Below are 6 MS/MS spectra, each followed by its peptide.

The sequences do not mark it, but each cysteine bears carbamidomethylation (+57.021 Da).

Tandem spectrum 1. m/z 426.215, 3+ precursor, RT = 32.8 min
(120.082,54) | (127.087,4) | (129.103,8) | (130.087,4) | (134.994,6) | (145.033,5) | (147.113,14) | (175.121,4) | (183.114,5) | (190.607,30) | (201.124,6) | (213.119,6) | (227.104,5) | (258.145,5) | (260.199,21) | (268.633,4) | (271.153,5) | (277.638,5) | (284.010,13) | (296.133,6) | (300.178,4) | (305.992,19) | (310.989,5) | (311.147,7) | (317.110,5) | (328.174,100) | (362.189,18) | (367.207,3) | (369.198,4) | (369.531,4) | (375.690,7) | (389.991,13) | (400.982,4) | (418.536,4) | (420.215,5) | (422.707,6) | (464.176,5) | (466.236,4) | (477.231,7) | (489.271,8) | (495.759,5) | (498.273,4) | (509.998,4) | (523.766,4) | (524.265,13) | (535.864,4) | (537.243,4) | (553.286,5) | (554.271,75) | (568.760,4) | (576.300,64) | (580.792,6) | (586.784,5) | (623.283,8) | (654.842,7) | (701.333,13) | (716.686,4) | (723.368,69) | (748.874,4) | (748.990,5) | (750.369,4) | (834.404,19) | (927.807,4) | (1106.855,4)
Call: RNGPEFSNDIK
Confidence: 0.99
Other contenders: nothing close
Modified residues: none
Protein: Transducin-like enhancer protein 1 (TLE1, Q04724)
What each peak is: b3+ at 328.17, b5+ at 554.27, y6+ at 723.37, y5+ at 576.30, Imm-F at 120.08, y2+ at 260.20, y7-H2O+ at 834.40, y6++ at 362.19, y1+ at 147.11, b6+ at 701.33, y1-H2O+ at 129.10, y4+ at 489.27, b3-NH3+ at 311.15, b4++ at 213.12, internal PE at 227.10, b2+ at 271.15, b5++ at 277.64, p-H2O+++ at 420.22, internal FSND at 464.18, internal SND at 317.11, y1-NH3+ at 130.09, b5-H2O++ at 268.63, b5-NH3+ at 537.24, a3+ at 300.18, y8-H2O++ at 466.24

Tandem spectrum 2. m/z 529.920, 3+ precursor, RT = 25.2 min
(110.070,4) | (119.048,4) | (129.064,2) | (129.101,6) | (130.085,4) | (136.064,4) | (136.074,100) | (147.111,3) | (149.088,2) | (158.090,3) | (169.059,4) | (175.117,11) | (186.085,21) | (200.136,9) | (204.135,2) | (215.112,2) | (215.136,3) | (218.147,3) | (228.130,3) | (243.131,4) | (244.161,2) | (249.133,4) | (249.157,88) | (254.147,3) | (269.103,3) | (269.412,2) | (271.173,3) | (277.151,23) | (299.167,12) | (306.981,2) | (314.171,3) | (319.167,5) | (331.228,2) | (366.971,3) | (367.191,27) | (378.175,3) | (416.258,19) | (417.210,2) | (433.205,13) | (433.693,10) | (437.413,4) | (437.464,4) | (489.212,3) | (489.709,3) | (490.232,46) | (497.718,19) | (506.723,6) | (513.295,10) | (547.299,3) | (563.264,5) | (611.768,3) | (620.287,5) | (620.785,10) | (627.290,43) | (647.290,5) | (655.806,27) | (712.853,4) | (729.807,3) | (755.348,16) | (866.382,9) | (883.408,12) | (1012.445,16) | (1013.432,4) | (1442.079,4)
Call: YLANIEQQHGNSGR with an M+1 precursor
Confidence: 0.85
Other contenders: nothing close
Modified residues: none
Protein: Nuclear pore complex protein Nup50 (NUP50, Q9UKX7)
What each peak is: Imm-Y at 136.07, a2+ at 249.16, y5+ at 490.23, y6+ at 627.29, y12++ at 655.81, b2+ at 277.15, internal AN at 186.09, y9-H2O++ at 497.72, y7+ at 755.35, y9+ at 1012.45, y8-H2O++ at 433.21, y8+ at 883.41, internal LAN at 299.17, y1+ at 175.12, y8-NH3++ at 433.69, y11++ isotope at 620.79, y8-NH3+ at 866.38, internal NI-CO at 200.14, y9++ at 506.72, y10++ at 563.26, y11++ at 620.29, y3+ at 319.17, y12-NH3++ at 647.29, Imm-H at 110.07, internal IE at 243.13, y7++ at 378.18, y11-NH3++ at 611.77, y1-NH3+ at 158.09, internal IE-CO at 215.14, internal NI at 228.13, y2-NH3+ at 215.11

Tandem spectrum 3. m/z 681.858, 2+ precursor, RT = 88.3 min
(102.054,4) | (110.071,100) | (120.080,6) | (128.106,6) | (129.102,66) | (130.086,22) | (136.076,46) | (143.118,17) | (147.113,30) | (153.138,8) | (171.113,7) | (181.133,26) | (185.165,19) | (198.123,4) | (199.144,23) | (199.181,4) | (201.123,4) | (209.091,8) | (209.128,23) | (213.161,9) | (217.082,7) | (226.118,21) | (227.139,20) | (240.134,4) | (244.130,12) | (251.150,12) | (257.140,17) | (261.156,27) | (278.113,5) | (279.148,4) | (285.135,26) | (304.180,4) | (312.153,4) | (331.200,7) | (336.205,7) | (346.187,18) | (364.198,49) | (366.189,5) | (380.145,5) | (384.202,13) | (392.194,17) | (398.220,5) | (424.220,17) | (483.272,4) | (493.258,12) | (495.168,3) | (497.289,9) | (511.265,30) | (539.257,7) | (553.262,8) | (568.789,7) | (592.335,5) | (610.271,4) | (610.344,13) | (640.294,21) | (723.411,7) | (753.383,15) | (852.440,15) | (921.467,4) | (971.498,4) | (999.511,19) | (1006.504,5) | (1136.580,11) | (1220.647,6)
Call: [+42.0106]-ALHFVISEYNK
Confidence: 0.99
Other contenders: nothing close
Modified residues: acetylation on the N-terminus
Protein: Cystatin-SA (CST2, P09228)
What each peak is: Imm-H at 110.07, y1-H2O+ at 129.10, b3+ at 364.20, Imm-Y at 136.08, y1+ at 147.11, b4+ at 511.27, y2+ at 261.16, internal HF at 285.14, b2-H2O+ at 209.13, a2+ at 199.14, y1-NH3+ at 130.09, y5+ at 640.29, b2+ at 227.14, internal VI-CO at 185.17, y8+ at 999.51, b3-H2O+ at 346.19, y3+ at 424.22, internal HF-CO at 257.14, y7+ at 852.44, y6+ at 753.38, internal HFV at 384.20, y2-NH3+ at 244.13, internal LH at 251.15, b4-H2O+ at 493.26, y9+ at 1136.58, internal LHFV at 497.29, internal VI at 213.16, y4+ at 553.26, b6+ at 723.41, a3+ at 336.21, y9++ at 568.79, internal SE at 217.08, Imm-F at 120.08, internal YN at 278.11, internal LHF at 398.22, internal SEY at 380.15, a4+ at 483.27, Imm-E at 102.05, internal IS at 201.12

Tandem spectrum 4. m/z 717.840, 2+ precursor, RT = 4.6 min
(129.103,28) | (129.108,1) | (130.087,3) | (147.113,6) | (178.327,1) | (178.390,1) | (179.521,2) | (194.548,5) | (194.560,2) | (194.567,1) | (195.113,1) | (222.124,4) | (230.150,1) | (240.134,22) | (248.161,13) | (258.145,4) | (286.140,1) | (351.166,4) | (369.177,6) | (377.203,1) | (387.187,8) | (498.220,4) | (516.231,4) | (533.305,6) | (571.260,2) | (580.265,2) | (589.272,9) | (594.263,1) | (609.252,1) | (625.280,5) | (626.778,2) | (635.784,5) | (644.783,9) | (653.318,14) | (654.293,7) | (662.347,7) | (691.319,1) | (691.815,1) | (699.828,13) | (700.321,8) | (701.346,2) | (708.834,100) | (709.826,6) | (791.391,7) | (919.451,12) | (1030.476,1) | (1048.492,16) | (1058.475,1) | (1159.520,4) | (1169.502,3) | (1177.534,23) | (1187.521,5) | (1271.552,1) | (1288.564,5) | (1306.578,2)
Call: EKEEQEERETK
Confidence: 0.99
Other contenders: nothing close
Modified residues: none
What each peak is: p-H2O++ at 708.83, y1-H2O+ at 129.10, y9+ at 1177.53, b2-H2O+ at 240.13, y8+ at 1048.49, y10++ at 653.32, y2+ at 248.16, y7+ at 919.45, b10++ at 644.78, y9++ at 589.27, b3+ at 387.19, y5+ at 662.35, y6+ at 791.39, b3-H2O+ at 369.18, y1+ at 147.11, y4+ at 533.31, b9+ at 1187.52, b10+ at 1288.56, b10-H2O++ at 635.78, b2+ at 258.15, y9-H2O+ at 1159.52, b4-H2O+ at 498.22, b4+ at 516.23, b9-H2O+ at 1169.50, y1-NH3+ at 130.09, y9-H2O++ at 580.27, b8+ at 1058.48, b9++ at 594.26, y8-H2O+ at 1030.48, a2+ at 230.15, y3+ at 377.20

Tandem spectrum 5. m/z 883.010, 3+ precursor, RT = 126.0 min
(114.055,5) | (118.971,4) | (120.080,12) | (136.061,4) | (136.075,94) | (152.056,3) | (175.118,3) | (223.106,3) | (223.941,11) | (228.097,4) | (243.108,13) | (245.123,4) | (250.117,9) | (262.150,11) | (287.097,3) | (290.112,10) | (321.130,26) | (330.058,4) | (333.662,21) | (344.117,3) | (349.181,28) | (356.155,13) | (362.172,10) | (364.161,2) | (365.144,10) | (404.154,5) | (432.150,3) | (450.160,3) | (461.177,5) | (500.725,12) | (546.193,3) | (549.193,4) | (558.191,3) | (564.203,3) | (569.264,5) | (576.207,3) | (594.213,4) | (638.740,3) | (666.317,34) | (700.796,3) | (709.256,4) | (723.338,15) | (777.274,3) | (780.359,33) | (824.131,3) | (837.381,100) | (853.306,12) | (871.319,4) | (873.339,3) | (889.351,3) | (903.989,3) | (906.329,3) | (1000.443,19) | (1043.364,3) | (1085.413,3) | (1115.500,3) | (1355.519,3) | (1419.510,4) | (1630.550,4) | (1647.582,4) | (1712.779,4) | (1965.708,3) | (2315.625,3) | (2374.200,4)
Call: GSYGGGDGGYN[+0.9840]GFGGDGGNYGGGPGYSSR
Confidence: 0.99
Other contenders: nothing close
Modified residues: deamidation on N11
Protein: Heterogeneous nuclear ribonucleoprotein A3 (HNRNPA3, P51991)
What each peak is: y9+ at 837.38, Imm-Y at 136.08, y6+ at 666.32, y8+ at 780.36, y3+ at 349.18, y6++ at 333.66, y10+ at 1000.44, y7+ at 723.34, Imm-F at 120.08, y10++ at 500.73, b10-H2O+ at 853.31, y2+ at 262.15, b3-H2O+ at 290.11, y7++ at 362.17, b4+ at 365.14, y5+ at 569.26, b6-H2O+ at 461.18, b5-H2O+ at 404.15, y2-NH3+ at 245.12, b19+ at 1647.58, b7+ at 594.21, b10+ at 871.32, b19-NH3+ at 1630.55, b16+ at 1419.51, internal DGGN at 344.12, b12+ at 1043.36, y1+ at 175.12, internal GGGD at 287.10, b7-H2O+ at 576.21, y15++ at 700.80

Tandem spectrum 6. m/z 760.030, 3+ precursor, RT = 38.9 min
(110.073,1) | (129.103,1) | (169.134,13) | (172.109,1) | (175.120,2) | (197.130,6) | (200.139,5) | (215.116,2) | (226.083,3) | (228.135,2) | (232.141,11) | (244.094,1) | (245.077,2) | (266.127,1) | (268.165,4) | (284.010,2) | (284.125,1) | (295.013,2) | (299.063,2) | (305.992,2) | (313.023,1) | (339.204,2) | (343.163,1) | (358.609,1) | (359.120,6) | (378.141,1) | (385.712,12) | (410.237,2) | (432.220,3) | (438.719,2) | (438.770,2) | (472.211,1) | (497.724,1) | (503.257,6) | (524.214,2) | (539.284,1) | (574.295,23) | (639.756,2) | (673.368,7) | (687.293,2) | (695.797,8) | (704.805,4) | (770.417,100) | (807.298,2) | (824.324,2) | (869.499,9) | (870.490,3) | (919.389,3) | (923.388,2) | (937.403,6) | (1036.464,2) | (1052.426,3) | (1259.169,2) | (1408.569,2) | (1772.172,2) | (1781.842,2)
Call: EEHQGENLDENLVPVAAAEGR with an M+1 precursor
Confidence: 0.90
Other contenders: nothing close
Modified residues: none
Protein: E3 ubiquitin-protein ligase AMFR (AMFR, Q9UKV5)
What each peak is: y8+ at 770.42, y6+ at 574.30, internal VP-CO at 169.13, y8++ at 385.71, y2+ at 232.14, b12-H2O++ at 695.80, y7+ at 673.37, y5+ at 503.26, internal DEN at 359.12, b8+ at 937.40, internal VP at 197.13, internal NL-CO at 200.14, internal PVA at 268.17, b12++ at 704.81, y4+ at 432.22, internal EN-H2O at 226.08, b9+ at 1052.43, b8-H2O+ at 919.39, internal DE at 245.08, internal PVAA at 339.20, y1+ at 175.12, b7-NH3+ at 807.30, internal NL at 228.14, b7+ at 824.32, b4+ at 524.21, y2-NH3+ at 215.12, b11-NH3++ at 639.76, Imm-H at 110.07, internal PVAAAE at 539.28, internal HQ at 266.13, internal EN at 244.09, b3-H2O+ at 378.14, internal NLD at 343.16

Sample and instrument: Sample: Homo sapiens. The proteins were cleaved with trypsin. MS2 fragmentation method: HCD.